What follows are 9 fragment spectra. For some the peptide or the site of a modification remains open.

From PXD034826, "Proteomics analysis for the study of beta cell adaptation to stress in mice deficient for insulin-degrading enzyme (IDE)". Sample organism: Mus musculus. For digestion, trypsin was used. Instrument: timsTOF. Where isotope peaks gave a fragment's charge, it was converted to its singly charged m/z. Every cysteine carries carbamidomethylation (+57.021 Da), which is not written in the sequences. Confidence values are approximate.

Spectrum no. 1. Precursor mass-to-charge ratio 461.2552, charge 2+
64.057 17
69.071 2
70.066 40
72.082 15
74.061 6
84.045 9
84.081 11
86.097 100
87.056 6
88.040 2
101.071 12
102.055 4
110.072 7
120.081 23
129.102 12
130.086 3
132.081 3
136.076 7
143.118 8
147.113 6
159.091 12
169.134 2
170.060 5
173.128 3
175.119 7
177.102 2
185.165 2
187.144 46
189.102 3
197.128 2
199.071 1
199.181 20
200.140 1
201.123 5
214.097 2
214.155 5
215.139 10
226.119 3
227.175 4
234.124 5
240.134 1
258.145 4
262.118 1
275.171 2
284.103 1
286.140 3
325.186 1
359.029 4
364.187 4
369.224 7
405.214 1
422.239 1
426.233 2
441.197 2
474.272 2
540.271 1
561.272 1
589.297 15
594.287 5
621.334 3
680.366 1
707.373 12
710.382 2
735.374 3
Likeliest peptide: TILGDFQK
Conf.: confident, 99%
Ion assignments:
- y1, 147.11
- y2, 275.17
- y3, 422.24
- y5, 594.29
- y6, 707.37
- b2, 215.14
- y1-H2O, 129.10
- y1-NH3, 130.09
- y2-NH3, 258.15
- y3-NH3, 405.21
- b2-H2O, 197.13
- a1, 74.06
- a2, 187.14
- internal-IL-CO, 199.18
- internal-IL, 227.18
- internal-LGD, 286.14
- imm. Q-NH3, 84.05
- imm. K-NH3, 84.08
- imm. L/I, 86.10
- imm. D, 88.04
- imm. Q, 101.07
- imm. F, 120.08

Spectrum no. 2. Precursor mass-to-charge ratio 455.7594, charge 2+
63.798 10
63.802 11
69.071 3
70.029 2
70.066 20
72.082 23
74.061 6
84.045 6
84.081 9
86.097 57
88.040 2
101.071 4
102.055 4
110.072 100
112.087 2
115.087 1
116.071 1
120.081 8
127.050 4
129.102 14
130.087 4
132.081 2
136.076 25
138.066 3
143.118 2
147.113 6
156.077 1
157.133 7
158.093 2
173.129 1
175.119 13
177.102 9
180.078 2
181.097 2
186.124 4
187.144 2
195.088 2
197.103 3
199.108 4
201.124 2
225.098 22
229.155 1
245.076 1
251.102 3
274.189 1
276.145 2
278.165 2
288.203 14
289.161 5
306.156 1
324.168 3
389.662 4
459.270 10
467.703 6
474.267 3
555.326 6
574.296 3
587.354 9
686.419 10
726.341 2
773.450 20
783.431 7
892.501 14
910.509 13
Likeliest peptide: HSVIGELR
Conf.: confident, 99%
Ion assignments:
- y1, 175.12
- y2, 288.20
- y4, 474.27
- y5, 587.35
- y6, 686.42
- y7, 773.45
- b2, 225.10
- b3, 324.17
- y1-NH3, 158.09
- b3-H2O, 306.16
- a2, 197.10
- parent, 910.51
- imm. V, 72.08
- imm. E-H2O, 84.05
- imm. L/I, 86.10
- imm. E, 102.06
- imm. H, 110.07
- imm. R-NH3, 112.09

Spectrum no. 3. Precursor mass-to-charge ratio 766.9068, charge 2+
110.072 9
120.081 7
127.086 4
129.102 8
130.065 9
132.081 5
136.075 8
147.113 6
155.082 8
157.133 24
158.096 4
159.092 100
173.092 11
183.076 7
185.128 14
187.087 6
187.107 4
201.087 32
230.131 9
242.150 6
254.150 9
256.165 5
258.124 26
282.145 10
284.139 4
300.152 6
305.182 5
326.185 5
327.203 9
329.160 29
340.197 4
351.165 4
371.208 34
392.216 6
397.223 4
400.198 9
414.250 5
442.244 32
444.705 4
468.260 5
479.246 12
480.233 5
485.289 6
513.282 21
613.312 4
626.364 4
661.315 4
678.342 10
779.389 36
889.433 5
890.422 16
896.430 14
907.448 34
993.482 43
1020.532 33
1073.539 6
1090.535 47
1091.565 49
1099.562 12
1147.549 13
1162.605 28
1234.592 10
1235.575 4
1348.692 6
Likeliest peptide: AIWAALQTQASSSAK
Conf.: confident, 99%
Ion assignments:
- y1, 147.11
- y3, 305.18
- y4, 392.22
- y5, 479.25
- y7, 678.34
- y8, 779.39
- y9, 907.45
- y10, 1020.53
- y11, 1091.57
- y12, 1162.61
- y13, 1348.69
- b2, 185.13
- b3, 371.21
- b4, 442.24
- b5, 513.28
- b6, 626.36
- y1-H2O, 129.10
- y7-NH3, 661.32
- y9-H2O, 889.43
- y9-NH3, 890.42
- a2, 157.13
- a4, 414.25
- a5, 485.29
- internal-LQ, 242.15
- internal-AAL, 256.17
- internal-WA, 258.12
- internal-WAA, 329.16
- imm. W, 159.09

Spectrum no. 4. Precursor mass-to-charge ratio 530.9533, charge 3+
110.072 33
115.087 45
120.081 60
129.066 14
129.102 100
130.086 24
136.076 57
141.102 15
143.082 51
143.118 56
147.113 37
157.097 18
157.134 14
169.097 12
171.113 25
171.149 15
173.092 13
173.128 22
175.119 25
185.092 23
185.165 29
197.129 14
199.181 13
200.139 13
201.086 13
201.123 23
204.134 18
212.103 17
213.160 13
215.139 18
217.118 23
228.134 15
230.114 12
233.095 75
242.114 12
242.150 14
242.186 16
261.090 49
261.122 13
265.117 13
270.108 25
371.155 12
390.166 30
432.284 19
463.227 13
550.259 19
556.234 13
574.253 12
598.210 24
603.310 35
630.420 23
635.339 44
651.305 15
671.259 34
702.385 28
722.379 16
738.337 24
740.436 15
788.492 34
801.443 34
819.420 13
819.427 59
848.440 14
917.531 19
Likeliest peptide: KLELQQLSTSSSGGR
Conf.: probable, 90%
Ion assignments:
- y1, 175.12
- y5, 463.23
- y6, 550.26
- y7, 651.31
- y8, 738.34
- b2, 242.19
- b6, 740.44

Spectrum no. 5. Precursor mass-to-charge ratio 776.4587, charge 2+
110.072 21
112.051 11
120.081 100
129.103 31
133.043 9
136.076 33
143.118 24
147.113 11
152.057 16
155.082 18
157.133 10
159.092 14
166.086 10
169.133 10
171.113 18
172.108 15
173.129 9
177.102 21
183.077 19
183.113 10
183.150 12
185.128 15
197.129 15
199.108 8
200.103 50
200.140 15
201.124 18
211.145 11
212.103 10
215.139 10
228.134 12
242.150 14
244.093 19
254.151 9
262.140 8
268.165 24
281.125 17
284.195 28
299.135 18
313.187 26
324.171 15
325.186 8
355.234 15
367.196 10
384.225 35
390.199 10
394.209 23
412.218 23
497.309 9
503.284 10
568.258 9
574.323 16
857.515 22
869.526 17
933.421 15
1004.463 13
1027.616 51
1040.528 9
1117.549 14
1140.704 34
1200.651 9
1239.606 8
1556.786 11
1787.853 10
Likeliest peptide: SGPGLIGLGIIALQDK
Conf.: confident, 99%
Ion assignments:
- y1, 147.11
- y2, 262.14
- y3, 390.20
- y4, 503.28
- y5, 574.32
- y8, 857.52
- y10, 1027.62
- y11, 1140.70
- b4, 299.14
- b5, 412.22
- y1-H2O, 129.10
- b4-H2O, 281.13
- b5-H2O, 394.21
- a5, 384.23
- internal-GPG, 212.10
- internal-GLG, 228.13
- internal-PGL, 268.17
- internal-GLI, 284.20
- internal-ALQ, 313.19
- internal-GPGL, 325.19
- internal-GIIA, 355.23

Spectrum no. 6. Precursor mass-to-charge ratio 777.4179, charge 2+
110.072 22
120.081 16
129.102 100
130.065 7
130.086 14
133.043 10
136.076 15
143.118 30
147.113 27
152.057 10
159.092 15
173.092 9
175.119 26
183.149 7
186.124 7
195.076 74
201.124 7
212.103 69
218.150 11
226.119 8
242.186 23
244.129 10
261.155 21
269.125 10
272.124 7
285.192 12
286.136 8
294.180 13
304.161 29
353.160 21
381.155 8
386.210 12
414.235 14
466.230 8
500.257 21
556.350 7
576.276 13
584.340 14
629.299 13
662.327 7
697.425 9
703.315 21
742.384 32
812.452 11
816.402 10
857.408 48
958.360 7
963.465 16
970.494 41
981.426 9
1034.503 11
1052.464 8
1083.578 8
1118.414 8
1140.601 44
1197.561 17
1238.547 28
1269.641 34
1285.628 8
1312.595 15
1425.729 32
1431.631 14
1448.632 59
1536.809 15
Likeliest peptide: KGVEGLIDIENPNR
Conf.: confident, 99%
Ion assignments:
- y1, 175.12
- y3, 386.21
- y4, 500.26
- y5, 629.30
- y6, 742.38
- y7, 857.41
- y8, 970.49
- y9, 1083.58
- y10, 1140.60
- y11, 1269.64
- y13, 1425.73
- b2, 186.12
- b3, 285.19
- b4, 414.24
- b6, 584.34
- b7, 697.43
- b8, 812.45

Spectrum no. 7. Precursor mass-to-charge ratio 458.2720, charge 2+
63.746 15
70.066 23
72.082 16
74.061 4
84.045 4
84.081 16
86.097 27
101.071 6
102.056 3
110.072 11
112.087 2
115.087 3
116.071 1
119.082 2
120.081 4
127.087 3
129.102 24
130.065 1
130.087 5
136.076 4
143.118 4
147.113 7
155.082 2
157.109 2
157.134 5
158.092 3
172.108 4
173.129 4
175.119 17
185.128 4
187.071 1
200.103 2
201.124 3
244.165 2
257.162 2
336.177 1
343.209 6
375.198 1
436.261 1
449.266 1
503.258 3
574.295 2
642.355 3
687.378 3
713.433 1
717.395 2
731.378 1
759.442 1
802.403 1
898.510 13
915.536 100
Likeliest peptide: RGEVVTVR
Conf.: likely, 80%
Ion assignments:
- y1, 175.12
- y7, 759.44
- b6, 642.36
- y1-H2O, 157.11
- y1-NH3, 158.09
- y2-NH3, 257.16
- parent-H2O²⁺, 449.27
- parent, 915.54
- imm. V, 72.08
- imm. T, 74.06
- imm. E-H2O, 84.05
- imm. E, 102.06
- imm. R-NH3, 112.09

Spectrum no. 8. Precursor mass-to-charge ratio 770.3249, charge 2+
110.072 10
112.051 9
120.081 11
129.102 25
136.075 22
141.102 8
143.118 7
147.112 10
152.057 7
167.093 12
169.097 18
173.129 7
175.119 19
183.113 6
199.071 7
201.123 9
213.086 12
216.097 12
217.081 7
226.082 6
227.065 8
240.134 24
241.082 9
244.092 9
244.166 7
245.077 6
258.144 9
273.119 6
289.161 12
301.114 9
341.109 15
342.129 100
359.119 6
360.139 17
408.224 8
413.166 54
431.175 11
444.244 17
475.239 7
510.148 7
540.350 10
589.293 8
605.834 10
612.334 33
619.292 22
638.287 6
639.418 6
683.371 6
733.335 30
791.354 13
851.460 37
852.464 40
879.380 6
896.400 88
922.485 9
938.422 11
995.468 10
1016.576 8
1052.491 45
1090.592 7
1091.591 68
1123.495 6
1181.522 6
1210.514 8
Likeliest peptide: EDNEGVYNGSWGGR
Conf.: confident, 99%
Ion assignments:
- y1, 175.12
- y3, 289.16
- y4, 475.24
- y6, 619.29
- y7, 733.34
- y8, 896.40
- y9, 995.47
- y10, 1052.49
- y11, 1181.52
- b2, 245.08
- b3, 359.12
- y8-NH3, 879.38
- b2-H2O, 227.07
- b3-H2O, 341.11
- a2, 217.08
- internal-NEG, 301.11
- imm. Y, 136.08

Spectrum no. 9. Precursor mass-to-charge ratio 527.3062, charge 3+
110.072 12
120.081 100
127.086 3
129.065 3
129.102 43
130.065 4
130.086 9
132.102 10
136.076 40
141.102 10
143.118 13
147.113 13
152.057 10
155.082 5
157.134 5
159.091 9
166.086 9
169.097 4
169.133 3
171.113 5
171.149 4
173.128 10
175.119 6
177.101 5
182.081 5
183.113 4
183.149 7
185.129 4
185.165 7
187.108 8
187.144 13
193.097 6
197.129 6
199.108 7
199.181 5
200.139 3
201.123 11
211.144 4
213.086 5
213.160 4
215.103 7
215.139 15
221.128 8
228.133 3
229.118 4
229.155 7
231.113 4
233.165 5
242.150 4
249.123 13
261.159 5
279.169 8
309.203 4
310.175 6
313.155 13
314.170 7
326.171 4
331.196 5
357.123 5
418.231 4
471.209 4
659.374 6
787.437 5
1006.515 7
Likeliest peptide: VDVVLGPIQLQSPSK
Conf.: probable, 90%
Ion assignments:
- y1, 147.11
- y3, 331.20
- y4, 418.23
- y6, 659.37
- y7, 787.44
- b2, 215.10
- b3, 314.17
- y1-H2O, 129.10
- y1-NH3, 130.09
- a2, 187.11